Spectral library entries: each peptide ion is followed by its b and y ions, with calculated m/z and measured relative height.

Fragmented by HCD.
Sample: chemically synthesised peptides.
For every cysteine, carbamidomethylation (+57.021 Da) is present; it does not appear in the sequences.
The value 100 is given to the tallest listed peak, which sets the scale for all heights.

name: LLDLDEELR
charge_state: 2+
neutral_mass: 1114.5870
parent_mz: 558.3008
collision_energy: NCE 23
mass: [175.119,227.175,288.203,342.202,417.246,445.217,455.286,501.759,546.288,570.313,661.315,699.356,774.399,828.399,889.426,1002.510]
relInt: [2.0,34.0,2.0,17.0,2.0,2.0,3.0,5.0,6.0,3.0,21.0,1.0,15.0,1.0,100.0,11.0]
ion: ["y(1)","b(2)","y(2)","b(3)","y(3)","y(7)^2","b(4)","y(8)^2","y(4)","b(5)","y(5)","b(6)","y(6)","b(7)","y(7)","y(8)"]

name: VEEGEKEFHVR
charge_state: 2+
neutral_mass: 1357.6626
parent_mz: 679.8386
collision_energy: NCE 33
mass: [175.119,229.118,274.187,358.161,408.230,411.246,415.182,472.751,501.262,544.225,558.315,565.783,630.304,672.320,687.357,801.362,815.452,944.495,948.431,1001.516,1085.490,1130.559,1184.558,1259.601]
relInt: [56.0,77.0,19.0,8.0,12.0,27.0,8.0,4.0,56.0,4.0,56.0,100.0,81.0,4.0,71.0,7.0,66.0,18.0,3.0,59.0,41.0,72.0,13.0,10.0]
ion: ["y(1)","b(2)","y(2)","b(3)","y(6)^2","y(3)","b(4)","y(7)^2","y(8)^2","b(5)","y(4)","y(9)^2","y(10)^2","b(6)","y(5)","b(7)","y(6)","y(7)","b(8)","y(8)","b(9)","y(9)","b(10)","y(10)"]

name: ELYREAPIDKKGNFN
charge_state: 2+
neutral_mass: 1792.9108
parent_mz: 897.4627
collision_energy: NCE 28
mass: [280.129,451.194,579.289,672.370,691.341,700.880,707.383,757.902,762.378,776.399,831.436,832.941,972.515,1032.547,1087.542,1103.584,1215.637,1343.732]
relInt: [10.0,4.4,22.2,48.9,12.2,15.6,47.8,36.7,42.2,5.6,100.0,10.0,21.1,15.6,81.1,7.8,30.0,14.4]
ion: ["y(2)","y(4)","y(5)","b(11)^2","b(5)","b(12)^2","y(6)","b(13)^2","b(6)","y(13)^2","b(14)^2","y(14)^2","b(8)","y(9)","b(9)","y(10)","b(10)","b(11)"]

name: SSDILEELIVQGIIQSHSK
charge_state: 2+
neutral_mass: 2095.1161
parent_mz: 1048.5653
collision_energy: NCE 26
mass: [234.145,290.098,371.204,403.182,458.236,516.266,586.294,645.309,699.378,774.352,790.936,812.462,847.478,869.484,887.436,904.020,997.543,1000.520,1096.611,1099.588,1209.695,1227.647,1284.668,1322.779,1397.752,1451.822,1580.864,1693.948,1862.986]
relInt: [9.0,5.0,9.0,14.0,18.0,17.0,26.0,15.0,30.0,33.0,12.0,13.0,16.0,92.0,64.0,10.0,61.0,57.0,100.0,34.0,53.0,13.0,10.0,24.0,16.0,27.0,16.0,9.0,4.0]
ion: ["y(2)","b(3)","y(3)","b(4)","y(4)","b(5)","y(5)","b(6)","y(6)","b(7)","y(14)^2","y(7)","y(15)^2","y(8)","b(8)","y(16)^2","y(9)","b(9)","y(10)","b(10)","y(11)","b(11)","b(12)","y(12)","b(13)","y(13)","y(14)","y(15)","b(17)"]

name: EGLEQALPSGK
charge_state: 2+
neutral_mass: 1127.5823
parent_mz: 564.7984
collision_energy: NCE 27
mass: [147.113,187.071,204.134,291.166,300.155,350.703,388.219,415.224,429.198,471.766,501.303,557.257,572.340,628.294,700.399,741.378,829.441,942.525,999.547]
relInt: [1.0,10.0,5.0,6.0,7.0,2.0,100.0,2.0,4.0,3.0,19.0,2.0,31.0,4.0,22.0,4.0,18.0,2.0,1.0]
ion: ["y(1)","b(2)","y(2)","y(3)","b(3)","y(7)^2","y(4)","y(8)^2","b(4)","y(9)^2","y(5)","b(5)","y(6)","b(6)","y(7)","b(7)","y(8)","y(9)","y(10)"]

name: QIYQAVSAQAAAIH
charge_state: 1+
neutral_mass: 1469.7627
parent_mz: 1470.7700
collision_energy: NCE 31
mass: [156.077,242.150,269.161,340.198,405.213,411.235,482.272,533.272,604.309,610.331,681.368,703.377,768.400,790.409,861.446,867.468,938.505,989.505,1060.542,1131.579,1202.616,1229.627]
relInt: [72.6,23.5,23.5,35.3,33.3,35.3,35.3,49.0,100.0,39.2,45.1,66.7,78.4,27.4,39.2,27.4,31.4,25.5,62.7,45.1,37.3,21.6]
ion: ["y(1)","b(2)","y(2)","y(3)","b(3)","y(4)","y(5)","b(4)","b(5)","y(6)","y(7)","b(6)","y(8)","b(7)","b(8)","y(9)","y(10)","b(9)","b(10)","b(11)","b(12)","y(12)"]

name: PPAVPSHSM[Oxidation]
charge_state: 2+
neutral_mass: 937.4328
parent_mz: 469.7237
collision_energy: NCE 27
mass: [166.053,195.113,253.085,266.150,343.685,365.218,387.201,390.144,421.197,477.176,549.303,574.229,673.297,686.362,744.334,773.394,841.387]
relInt: [9.0,4.0,24.0,4.0,13.0,17.0,20.0,4.0,100.0,2.0,5.0,51.0,11.0,20.0,16.0,4.0,34.0]
ion: ["y(1)","b(2)","y(2)","b(3)","b(7)^2","b(4)","b(8)^2","y(3)","y(8)^2","y(4)","b(6)","y(5)","y(6)","b(7)","y(7)","b(8)","y(8)"]

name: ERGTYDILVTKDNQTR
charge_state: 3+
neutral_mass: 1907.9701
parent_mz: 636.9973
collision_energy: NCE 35
mass: [175.119,276.167,286.151,361.659,381.199,418.201,431.723,444.220,474.743,481.257,518.268,537.799,594.341,607.283,633.295,696.362,722.310,761.390,835.394,862.438,948.479,961.506,1047.547,1074.590,1148.595]
relInt: [8.0,2.0,2.0,4.0,10.0,3.0,14.0,2.0,2.0,6.0,30.0,3.0,2.0,3.0,42.0,1.0,100.0,26.0,51.0,59.0,32.0,28.0,6.0,6.0,1.0]
ion: ["y(1)","y(2)","b(2)","b(6)^2","y(6)^2","b(7)^2","y(7)^2","b(4)","b(8)^2","y(8)^2","y(4)","y(9)^2","y(10)^2","b(5)","y(5)","b(12)^2","b(6)","y(6)","b(7)","y(7)","b(8)","y(8)","b(9)","y(9)","b(10)"]

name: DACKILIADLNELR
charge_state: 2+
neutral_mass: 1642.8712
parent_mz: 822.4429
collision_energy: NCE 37
mass: [175.119,187.071,288.203,347.102,417.246,475.197,531.289,588.281,644.373,649.396,701.365,759.400,814.449,830.437,943.521,1056.605,1169.689,1297.784]
relInt: [18.0,10.0,24.0,48.0,3.0,11.0,5.0,39.0,66.0,1.0,10.0,16.0,2.0,52.0,59.0,100.0,51.0,10.0]
ion: ["y(1)","b(2)","y(2)","b(3)","y(3)","b(4)","y(4)","b(5)","y(5)","y(11)^2","b(6)","y(6)","b(7)","y(7)","y(8)","y(9)","y(10)","y(11)"]

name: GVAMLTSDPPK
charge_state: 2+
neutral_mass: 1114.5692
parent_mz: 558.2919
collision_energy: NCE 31
mass: [147.113,157.097,228.134,244.166,341.218,359.175,379.208,444.728,456.245,472.259,543.277,644.325,757.409,888.450,959.487]
relInt: [3.0,25.0,38.0,11.0,100.0,6.0,1.0,1.0,3.0,3.0,8.0,39.0,43.0,19.0,28.0]
ion: ["y(1)","b(2)","b(3)","y(2)","y(3)","b(4)","y(7)^2","y(8)^2","y(4)","b(5)","y(5)","y(6)","y(7)","y(8)","y(9)"]

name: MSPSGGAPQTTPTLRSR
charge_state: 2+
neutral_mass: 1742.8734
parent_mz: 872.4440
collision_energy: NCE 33
mass: [578.825,763.408,806.924,1156.643]
relInt: [50.0,100.0,16.7,16.7]
ion: ["y(10)^2","y(15)^2","y(16)^2","y(10)"]